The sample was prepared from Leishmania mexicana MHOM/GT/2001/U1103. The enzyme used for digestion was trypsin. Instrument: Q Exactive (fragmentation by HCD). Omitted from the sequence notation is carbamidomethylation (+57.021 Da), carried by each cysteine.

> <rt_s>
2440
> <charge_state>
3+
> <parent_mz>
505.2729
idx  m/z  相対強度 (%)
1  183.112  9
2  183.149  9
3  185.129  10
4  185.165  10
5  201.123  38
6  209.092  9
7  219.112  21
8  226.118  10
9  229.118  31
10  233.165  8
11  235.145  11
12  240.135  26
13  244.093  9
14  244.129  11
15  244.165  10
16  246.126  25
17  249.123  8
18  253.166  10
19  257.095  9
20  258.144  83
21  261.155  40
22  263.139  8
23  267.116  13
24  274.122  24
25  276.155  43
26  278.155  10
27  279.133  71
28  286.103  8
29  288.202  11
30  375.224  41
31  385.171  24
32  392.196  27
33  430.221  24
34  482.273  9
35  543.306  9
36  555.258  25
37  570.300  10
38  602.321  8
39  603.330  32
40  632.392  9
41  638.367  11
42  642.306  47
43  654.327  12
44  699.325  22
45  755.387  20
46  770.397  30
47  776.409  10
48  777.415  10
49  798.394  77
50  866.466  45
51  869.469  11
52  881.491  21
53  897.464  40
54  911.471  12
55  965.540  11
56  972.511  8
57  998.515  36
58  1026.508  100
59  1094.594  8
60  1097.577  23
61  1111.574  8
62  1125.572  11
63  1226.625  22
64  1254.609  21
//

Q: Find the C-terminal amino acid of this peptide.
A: Lysine [K].

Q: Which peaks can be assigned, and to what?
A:
246.126: a2
258.144: y2-18
274.122: b2
276.155: y2
375.224: y3
430.221: int(CIR)
482.273: int(IRPD)
543.306: b4
570.300: b10^2
603.330: y5
755.387: b6
911.471: b8

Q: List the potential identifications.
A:
* ICIRPDGVVEVEK [99%]

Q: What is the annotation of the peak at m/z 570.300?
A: The ion at m/z 570.300 is b10^2, corresponding to the first 10 residues (ICIRPDGVVE), charge 2+.

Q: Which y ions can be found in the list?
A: y2, y3 and y5.

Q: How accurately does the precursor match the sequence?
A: Using the theoretical m/z of 505.2729, one obtains an error of -0.1 ppm.

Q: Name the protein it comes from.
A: Heat shock protein (LMXM_18_1370, E9ARS1), residues 502 to 514.